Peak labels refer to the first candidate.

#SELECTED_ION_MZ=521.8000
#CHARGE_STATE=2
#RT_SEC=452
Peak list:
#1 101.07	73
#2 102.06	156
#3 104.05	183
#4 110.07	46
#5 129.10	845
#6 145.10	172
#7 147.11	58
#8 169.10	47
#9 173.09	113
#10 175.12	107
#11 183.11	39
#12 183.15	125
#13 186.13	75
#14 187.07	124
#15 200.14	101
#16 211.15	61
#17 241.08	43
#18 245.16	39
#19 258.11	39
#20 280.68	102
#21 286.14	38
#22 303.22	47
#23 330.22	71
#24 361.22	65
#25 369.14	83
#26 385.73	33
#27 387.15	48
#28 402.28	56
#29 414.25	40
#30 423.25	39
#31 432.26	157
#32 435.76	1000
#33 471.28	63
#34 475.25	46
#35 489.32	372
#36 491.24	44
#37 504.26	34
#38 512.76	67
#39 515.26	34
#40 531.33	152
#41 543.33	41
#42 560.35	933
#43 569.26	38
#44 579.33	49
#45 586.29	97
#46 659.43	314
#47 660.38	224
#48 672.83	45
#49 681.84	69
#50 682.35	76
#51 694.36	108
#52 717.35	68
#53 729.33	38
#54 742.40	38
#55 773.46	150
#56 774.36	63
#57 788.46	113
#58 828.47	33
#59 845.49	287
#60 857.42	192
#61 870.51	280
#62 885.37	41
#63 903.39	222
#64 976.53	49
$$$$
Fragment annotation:
y1 +K: 147.11
y3 +RE: 432.26
y4 +V: 531.33
y6 +LE: 773.46
y7 +P: 870.51
y7^2: 435.76
y8^2 +A: 471.28
b2 +TA: 173.09
y1-18: 129.10
y3-18: 414.25
a2: 145.10
imm E: 102.06
Candidate peptides:
1) TAPLEVREK (0.98)
Modified residues: none | Calculated monoisotopic mass: 1041.5819 Da | Bond coverage: 6 of 8 | Protein match: Glutamyl-tRNA reductase (hemA, A0A8S0W3J2) | Location: 12-20 | Order taken from the database: L4-E5, R7-E8
Further peaks fit a co-eluting peptide: AKEEQMGEVASVRK (3+), giving b2 200.14, y2 303.22, y3 402.28, y4 489.32, y5 560.35, b5 586.29, y6 659.43, y8 845.49, b8 903.39, y9 976.53

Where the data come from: This sample is of Acididesulfobacillus acetoxydans origin. Sample details: strain: DSM 29876; material: cells; medium: anoxic basal medium with glycerol and yeast extract; time: mid-exponential phase; treatment: nitrate as electron acceptor (20 mM nitrate). Enzymatic digestion was performed using trypsin. MS/MS on Orbitrap Exploris 480, fragmentation by HCD.